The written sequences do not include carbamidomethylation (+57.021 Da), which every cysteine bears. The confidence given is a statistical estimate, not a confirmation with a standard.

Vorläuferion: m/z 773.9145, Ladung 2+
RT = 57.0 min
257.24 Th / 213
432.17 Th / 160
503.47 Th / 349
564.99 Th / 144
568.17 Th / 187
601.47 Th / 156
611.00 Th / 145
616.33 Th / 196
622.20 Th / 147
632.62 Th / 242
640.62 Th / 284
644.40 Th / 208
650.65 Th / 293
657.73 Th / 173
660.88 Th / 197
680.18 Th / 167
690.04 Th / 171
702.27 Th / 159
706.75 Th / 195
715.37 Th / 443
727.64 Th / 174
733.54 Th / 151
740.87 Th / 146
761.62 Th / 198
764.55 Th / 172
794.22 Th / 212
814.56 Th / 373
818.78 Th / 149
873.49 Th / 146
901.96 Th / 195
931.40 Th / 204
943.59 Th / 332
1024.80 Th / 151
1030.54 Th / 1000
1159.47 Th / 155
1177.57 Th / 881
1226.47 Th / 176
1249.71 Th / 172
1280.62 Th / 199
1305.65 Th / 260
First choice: LGAGAFSEVVLAQER (prob. 0.99)
Mods: none
Calculated monoisotopic mass: 1545.8151 Da
Explained intensity: 43%
Bond coverage: 9 of 14
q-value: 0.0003
From protein: Calcium/calmodulin-dependent protein kinase type 1B (PNCK, A0A6J0TRE1)
Protein positions: 24-38
Species: Pogona vitticeps
Precursor neutral mass: 1545.814 Da
Residues whose order the peaks leave open: L1-A3, G4-A5, Q13-R15
Peak annotations: y9 1030.54; y10 1177.57; y6 715.37; y7 814.56; y4 503.47; y8 943.59; y12 1305.65; b10 931.40; y5 616.33; y3 432.17

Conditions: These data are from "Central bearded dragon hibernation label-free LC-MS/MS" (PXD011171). The sample derives from Pogona vitticeps. The digesting enzyme was trypsin. Instrument | Orbitrap Fusion Lumos. Fragments were measured at unit resolution, so match them within 0.5 m/z.